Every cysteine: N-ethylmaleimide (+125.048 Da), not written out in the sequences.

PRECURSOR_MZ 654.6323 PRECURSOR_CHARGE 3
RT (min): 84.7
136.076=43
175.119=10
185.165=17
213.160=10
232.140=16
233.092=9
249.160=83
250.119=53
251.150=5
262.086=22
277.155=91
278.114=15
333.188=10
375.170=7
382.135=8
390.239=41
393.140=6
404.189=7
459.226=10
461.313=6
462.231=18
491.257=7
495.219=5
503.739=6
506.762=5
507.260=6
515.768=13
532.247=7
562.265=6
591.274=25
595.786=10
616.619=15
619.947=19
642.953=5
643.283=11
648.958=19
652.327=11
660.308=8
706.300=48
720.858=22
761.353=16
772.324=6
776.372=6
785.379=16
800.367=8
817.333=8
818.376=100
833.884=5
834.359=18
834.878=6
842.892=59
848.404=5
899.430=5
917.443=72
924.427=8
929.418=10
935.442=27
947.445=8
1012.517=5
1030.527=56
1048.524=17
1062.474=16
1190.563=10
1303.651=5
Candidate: NYDEHLKDLQDEESAR - 99%
Theoretical neutral mass: 1960.8763 Da; Precursor error: -0.6 ppm; Bonds covered: 14 of 15; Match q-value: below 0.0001; Precursor neutral mass: 1960.875 Da; Order not shown by the fragments: S14-A15
Identified fragments: 175.119 = y1, 333.188 = y3, 462.231 = y4, 591.274 = y5, 706.300 = y6, 834.359 = y7, 947.445 = y8, 1062.474 = y9, 1190.563 = y10, 595.786 = y10(2+), 1303.651 = y11, 652.327 = y11(2+), 720.858 = y12(2+), 785.379 = y13(2+), 842.892 = y14(2+), 562.265 = y14(3+), 924.427 = y15(2+), 616.619 = y15(3+), 278.114 = b2, 393.140 = b3, 772.324 = b6, 817.333 = y7-NH3, 776.372 = y13-H2O(2+), 833.884 = y14-H2O(2+), 250.119 = a2, 648.958 = precursor-NH3(3+), 382.135 = internal DEH, 495.219 = internal DEHL, 136.076 = Imm-Y
Another precursor seems to contribute: NM(+15.99)ISDELSQTR, 2+, precursor 655.31. Ions: 262.086 = b2, 375.170 = b3, 491.257 = y4, 935.442 = y8, 1048.524 = y9

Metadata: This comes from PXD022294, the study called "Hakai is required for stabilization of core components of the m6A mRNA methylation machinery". The sample material stems from Drosophila melanogaster. Experimental condition: strain: S2R+; material: cells; genotype: control knockdown (lacZ dsRNA). Digest: trypsin. Data were collected with HCD fragmentation on Q Exactive Plus.